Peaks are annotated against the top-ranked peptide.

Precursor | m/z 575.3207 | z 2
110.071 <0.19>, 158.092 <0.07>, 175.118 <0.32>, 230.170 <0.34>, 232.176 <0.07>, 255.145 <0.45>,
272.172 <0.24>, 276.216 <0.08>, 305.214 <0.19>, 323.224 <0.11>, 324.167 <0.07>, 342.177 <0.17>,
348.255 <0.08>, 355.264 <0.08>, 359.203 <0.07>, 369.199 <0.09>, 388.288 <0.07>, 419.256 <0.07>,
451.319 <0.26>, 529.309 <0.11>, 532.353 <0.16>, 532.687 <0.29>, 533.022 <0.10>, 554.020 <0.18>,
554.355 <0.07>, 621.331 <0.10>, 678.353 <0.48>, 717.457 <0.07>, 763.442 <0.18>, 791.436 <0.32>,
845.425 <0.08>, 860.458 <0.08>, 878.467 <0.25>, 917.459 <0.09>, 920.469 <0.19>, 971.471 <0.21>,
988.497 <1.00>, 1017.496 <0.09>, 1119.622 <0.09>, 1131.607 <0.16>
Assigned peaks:
y1+ +R 175.118
y2+ +P 272.172
y3+ +S 359.203
y5+ +GI 529.309
b2+ +(tmtpro)-GG 419.256
b3+ +W(ox) 621.331
b4+ +G 678.353
b5+ +I 791.436
b6+ +S 878.467
y1-NH3+ 158.092
y2-NH3+ 255.145
y3-NH3+ 342.177
b6-H2O+ 860.458
a5+ 763.442
tag ion 305.214
ID: (tmtpro)-GGW(ox)GISPR 0.90
Modifications: a TMTpro tag on the N-terminus and oxidation on W3
Matched intensity: 42%
Neutral mass: 1148.627 Da
Residues the ladder does not order: G1-G2

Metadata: Organism of origin: Mus musculus. Digest: trypsin. Source instrument: Orbitrap Fusion Lumos.